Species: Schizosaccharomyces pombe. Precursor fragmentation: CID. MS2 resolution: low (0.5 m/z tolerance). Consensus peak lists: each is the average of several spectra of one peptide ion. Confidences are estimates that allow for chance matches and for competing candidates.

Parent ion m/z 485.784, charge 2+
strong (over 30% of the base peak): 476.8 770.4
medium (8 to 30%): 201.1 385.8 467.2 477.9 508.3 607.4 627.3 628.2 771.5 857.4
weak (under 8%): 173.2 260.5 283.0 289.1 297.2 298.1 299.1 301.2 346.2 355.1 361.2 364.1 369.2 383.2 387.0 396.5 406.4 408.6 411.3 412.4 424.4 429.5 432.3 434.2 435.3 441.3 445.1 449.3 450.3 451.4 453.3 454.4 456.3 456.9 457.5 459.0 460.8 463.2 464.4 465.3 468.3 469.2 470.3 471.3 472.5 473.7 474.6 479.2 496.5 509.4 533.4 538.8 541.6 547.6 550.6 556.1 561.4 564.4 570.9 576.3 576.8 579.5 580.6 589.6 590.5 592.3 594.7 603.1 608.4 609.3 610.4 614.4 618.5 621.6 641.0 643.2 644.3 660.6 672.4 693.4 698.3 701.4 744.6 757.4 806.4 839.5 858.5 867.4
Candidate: LSYVFTIK (99%)
Modified residues: none | Theoretical neutral mass: 969.5535 Da | Share of listed intensity explained: 58% | Source protein: Uncharacterized mitochondrial carrier C12B10.09 (SPAC12B10.09, Q10442) | Position in protein: 293-300 | Residues the ladder does not order: T6-K8
Peak annotations: a2 at 173.2 | b2 at 201.1 | b3-H2O at 346.2 | y3 at 361.2 | b3 at 364.1 | y6 2+ at 385.8 | a4 at 435.3 | b4 at 463.2 | prec-H2O 2+ at 476.8 | y4 at 508.3 | y4 13C at 509.4 | y5 at 607.4 | y5 13C at 608.4 | y6 at 770.4 | y6 13C at 771.5 | y7-H2O at 839.5 | y7 at 857.4 | y7 13C at 858.5